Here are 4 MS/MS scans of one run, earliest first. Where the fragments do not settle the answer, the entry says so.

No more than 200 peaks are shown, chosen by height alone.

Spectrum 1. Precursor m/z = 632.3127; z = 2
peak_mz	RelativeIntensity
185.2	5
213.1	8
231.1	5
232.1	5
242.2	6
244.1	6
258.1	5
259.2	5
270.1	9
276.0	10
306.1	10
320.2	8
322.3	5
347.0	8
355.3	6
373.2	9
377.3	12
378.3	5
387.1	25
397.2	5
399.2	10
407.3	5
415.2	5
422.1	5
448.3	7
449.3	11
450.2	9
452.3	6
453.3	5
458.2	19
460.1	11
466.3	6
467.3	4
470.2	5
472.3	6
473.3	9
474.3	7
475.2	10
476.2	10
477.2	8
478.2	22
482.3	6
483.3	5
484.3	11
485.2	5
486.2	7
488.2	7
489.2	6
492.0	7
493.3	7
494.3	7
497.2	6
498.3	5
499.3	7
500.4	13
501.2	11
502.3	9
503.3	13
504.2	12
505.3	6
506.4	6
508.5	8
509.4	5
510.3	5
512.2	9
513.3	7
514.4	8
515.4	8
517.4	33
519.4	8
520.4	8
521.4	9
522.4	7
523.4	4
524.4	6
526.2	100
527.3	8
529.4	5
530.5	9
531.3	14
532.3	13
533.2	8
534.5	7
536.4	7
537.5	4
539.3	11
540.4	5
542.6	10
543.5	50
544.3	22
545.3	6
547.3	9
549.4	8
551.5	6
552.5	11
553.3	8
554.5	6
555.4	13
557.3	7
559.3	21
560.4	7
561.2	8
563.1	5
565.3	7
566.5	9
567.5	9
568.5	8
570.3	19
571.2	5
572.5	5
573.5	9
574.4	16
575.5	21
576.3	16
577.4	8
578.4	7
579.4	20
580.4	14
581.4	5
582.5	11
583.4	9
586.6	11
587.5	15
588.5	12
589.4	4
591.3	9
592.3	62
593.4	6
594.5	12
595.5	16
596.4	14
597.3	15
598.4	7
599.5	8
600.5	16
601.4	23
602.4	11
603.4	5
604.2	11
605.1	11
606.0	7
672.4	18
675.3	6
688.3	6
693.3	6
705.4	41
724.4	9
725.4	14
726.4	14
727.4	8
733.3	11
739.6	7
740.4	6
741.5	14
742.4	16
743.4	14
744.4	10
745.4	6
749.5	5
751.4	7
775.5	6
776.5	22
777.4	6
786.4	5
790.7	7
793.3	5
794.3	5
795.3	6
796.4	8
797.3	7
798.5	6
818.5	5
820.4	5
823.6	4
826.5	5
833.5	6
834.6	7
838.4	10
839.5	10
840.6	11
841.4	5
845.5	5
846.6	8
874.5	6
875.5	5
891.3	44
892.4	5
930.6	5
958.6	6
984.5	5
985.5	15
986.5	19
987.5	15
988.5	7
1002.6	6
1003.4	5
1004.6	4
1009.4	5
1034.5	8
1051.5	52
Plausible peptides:
#1 LVC(+57.02)DAINTAMR (high, 99%)
Monoisotopic mass: 1262.6111 Da; Precursor mass error: -0.2 ppm
Annotation: 306.1 is y2, 377.3 is y3, 478.2 is y4, 592.3 is y5, 705.4 is y6, 776.5 is y7, 891.3 is y8, 1051.5 is y9, 526.2 is y9 2+, 213.1 is b2, 373.2 is b3, 488.2 is b4, 559.3 is b5, 672.4 is b6, 786.4 is b7, 1034.5 is y9-NH3, 517.4 is y9-H2O 2+, 470.2 is b4-H2O, 185.2 is a2, 560.4 is b5 M+1, 593.4 is y5 M+1, 777.4 is y7 M+1, 892.4 is y8 M+1

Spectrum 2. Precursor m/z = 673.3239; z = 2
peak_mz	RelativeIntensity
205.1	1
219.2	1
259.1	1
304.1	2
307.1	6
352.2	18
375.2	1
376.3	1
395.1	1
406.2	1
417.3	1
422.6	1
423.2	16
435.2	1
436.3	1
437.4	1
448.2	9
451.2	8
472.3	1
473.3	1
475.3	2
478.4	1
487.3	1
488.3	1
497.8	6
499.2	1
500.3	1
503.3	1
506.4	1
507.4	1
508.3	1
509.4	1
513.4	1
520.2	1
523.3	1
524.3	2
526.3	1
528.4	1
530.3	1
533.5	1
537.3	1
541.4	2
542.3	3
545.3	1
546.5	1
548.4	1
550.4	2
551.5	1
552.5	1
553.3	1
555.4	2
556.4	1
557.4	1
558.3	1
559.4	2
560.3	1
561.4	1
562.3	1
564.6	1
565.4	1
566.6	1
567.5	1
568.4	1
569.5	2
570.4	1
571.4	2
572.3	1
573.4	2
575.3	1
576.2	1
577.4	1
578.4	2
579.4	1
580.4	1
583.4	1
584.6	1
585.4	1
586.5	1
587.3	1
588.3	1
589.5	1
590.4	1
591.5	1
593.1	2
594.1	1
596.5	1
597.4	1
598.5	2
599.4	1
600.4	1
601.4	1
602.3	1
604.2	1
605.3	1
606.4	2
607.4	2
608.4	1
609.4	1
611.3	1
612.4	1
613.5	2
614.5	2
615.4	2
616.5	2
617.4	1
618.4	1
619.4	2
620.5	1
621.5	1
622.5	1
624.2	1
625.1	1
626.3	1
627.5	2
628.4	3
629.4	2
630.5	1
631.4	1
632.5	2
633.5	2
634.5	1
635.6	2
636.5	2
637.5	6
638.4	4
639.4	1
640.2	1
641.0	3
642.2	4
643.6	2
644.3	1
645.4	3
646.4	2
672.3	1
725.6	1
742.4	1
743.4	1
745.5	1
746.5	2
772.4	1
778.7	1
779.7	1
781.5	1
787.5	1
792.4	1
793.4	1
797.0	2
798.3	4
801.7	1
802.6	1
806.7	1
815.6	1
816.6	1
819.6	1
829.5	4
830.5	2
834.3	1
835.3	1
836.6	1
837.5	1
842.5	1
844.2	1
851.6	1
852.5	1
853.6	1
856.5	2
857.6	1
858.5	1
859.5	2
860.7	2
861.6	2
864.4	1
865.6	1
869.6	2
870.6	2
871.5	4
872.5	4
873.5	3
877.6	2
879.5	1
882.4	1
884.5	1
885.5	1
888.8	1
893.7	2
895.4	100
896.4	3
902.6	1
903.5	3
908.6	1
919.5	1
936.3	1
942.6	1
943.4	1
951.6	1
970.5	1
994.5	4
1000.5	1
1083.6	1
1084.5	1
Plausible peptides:
#1 FGFVPC(+57.02)YVNSR (high, 99%)
Monoisotopic mass: 1344.6285 Da; Precursor mass error: +3.5 ppm
Annotation: 798.3 is y6, 895.4 is y7, 448.2 is y7 2+, 994.5 is y8, 497.8 is y8 2+, 571.4 is y9 2+, 352.2 is b3, 451.2 is b4, 871.5 is b7, 423.2 is a4, 896.4 is y7 M+1

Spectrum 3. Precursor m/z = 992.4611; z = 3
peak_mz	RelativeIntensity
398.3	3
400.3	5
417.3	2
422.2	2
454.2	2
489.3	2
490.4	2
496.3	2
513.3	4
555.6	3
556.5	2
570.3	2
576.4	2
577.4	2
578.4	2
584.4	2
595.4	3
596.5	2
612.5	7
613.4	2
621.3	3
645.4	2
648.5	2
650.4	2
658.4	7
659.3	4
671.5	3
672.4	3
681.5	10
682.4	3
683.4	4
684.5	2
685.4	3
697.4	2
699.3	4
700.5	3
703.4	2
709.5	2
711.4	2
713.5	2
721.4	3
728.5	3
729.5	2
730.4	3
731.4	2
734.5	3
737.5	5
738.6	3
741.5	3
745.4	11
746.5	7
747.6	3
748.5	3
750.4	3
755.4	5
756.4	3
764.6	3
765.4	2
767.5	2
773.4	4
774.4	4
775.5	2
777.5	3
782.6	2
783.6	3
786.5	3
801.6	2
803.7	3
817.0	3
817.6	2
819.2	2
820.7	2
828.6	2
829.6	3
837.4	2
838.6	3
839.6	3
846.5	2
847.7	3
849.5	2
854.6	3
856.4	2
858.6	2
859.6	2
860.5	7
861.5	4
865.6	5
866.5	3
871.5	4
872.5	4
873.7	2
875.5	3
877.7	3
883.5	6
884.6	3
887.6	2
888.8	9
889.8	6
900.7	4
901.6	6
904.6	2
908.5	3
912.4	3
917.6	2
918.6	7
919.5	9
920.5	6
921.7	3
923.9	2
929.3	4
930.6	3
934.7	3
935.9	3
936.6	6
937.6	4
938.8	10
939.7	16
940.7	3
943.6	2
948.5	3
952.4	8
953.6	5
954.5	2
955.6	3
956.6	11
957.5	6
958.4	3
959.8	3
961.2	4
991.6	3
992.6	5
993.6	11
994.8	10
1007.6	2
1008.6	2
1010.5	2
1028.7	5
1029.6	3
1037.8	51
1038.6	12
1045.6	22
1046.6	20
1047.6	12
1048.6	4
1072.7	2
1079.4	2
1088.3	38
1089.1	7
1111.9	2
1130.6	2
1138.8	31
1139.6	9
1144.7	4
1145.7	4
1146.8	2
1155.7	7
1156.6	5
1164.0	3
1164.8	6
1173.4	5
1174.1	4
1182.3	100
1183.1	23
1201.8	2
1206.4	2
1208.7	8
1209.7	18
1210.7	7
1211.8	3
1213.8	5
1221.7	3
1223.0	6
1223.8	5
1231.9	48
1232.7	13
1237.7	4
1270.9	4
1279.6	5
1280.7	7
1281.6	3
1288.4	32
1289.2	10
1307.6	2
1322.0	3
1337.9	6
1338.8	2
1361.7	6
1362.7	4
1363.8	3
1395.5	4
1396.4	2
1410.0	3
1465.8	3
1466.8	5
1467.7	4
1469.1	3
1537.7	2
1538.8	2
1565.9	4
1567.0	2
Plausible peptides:
#1 NADVLVSTTSPLGN(+0.98)DEPYTEHIGAC(+57.02)GEK (low, 40%)
#2 NADVLVSTTSPLGNDEPYTEHIGAC(+57.02)GEK at M+1 (very low, 30%)
#3 other (very low, 30%)
Deamidation and a 13C precursor both add about 1 Da.
Annotation for the first candidate: 621.3 is y6, 871.5 is y8, 1361.7 is y12, 1037.8 is y19 2+, 1088.3 is y20 2+, 1138.8 is y21 2+, 1182.3 is y22 2+, 1231.9 is y23 2+, 1288.4 is y24 2+, 400.3 is b4, 513.3 is b5, 699.3 is b7, 681.5 is y12 2+ or b7-H2O, 1362.7 is y12 M+1

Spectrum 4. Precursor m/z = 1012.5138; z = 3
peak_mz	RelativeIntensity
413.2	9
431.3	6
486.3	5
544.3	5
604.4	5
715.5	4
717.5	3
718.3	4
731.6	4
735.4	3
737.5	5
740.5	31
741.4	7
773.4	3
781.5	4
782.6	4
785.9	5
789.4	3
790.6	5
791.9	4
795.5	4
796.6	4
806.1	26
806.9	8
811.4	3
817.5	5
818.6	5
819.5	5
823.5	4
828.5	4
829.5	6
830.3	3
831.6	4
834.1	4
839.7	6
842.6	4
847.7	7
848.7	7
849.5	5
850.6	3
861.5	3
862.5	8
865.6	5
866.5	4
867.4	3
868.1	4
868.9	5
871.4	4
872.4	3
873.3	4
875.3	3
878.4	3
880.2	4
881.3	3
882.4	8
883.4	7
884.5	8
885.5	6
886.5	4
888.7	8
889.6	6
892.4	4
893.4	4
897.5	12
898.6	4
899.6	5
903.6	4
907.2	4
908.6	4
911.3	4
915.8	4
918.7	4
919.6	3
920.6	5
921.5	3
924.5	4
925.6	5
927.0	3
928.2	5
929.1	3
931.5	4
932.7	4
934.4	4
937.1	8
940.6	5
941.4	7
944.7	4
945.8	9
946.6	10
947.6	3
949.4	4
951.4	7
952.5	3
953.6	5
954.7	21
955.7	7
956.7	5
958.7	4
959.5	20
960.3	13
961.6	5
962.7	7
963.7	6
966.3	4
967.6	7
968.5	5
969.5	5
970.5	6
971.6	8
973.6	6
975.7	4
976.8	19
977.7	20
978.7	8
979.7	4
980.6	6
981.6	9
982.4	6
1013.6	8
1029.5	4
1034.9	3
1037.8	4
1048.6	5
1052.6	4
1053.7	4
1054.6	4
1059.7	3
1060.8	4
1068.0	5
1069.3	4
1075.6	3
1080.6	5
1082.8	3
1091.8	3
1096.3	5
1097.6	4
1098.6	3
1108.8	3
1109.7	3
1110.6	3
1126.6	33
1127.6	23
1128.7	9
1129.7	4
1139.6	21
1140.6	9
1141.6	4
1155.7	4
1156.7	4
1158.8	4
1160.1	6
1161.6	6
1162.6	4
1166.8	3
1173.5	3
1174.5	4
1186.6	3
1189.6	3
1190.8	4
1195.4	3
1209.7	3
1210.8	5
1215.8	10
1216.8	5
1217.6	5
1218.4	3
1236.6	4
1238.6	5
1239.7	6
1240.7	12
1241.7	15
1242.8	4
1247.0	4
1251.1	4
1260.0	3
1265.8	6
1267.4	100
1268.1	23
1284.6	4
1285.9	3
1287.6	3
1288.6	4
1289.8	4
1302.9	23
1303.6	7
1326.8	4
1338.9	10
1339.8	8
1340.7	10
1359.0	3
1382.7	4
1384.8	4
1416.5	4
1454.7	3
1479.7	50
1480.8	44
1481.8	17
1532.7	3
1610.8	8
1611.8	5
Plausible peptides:
#1 DNKFVLTFDKDANADVNPFSTTEFVAK at M+2 (fairly high, 85%)
#2 other (very low, 15%)
Monoisotopic mass: 3032.4767 Da
Annotation: 795.5 is y7, 1126.6 is y10, 1240.7 is y11, 1454.7 is y13, 977.7 is y18 2+, 1215.8 is y22 2+, 1338.9 is y24 2+, 717.5 is b6, 1080.6 is b9, 897.5 is b16 2+, 954.7 is b17 2+, 888.7 is b16-H2O 2+, 945.8 is b17-H2O 2+ or b17-NH3 2+, 1127.6 is y10 M+1

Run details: Sample details: organism: Mus musculus gut microbiota; material: stool; treatment: 15N-labelled diet; mixture: labelled sample plus unlabelled day 0 reference. Digestion protease: trypsin. The peptide ions were fragmented by CID; the mass spectrometer was LTQ Orbitrap Elite. Expect fragment mass errors of up to 0.5 m/z.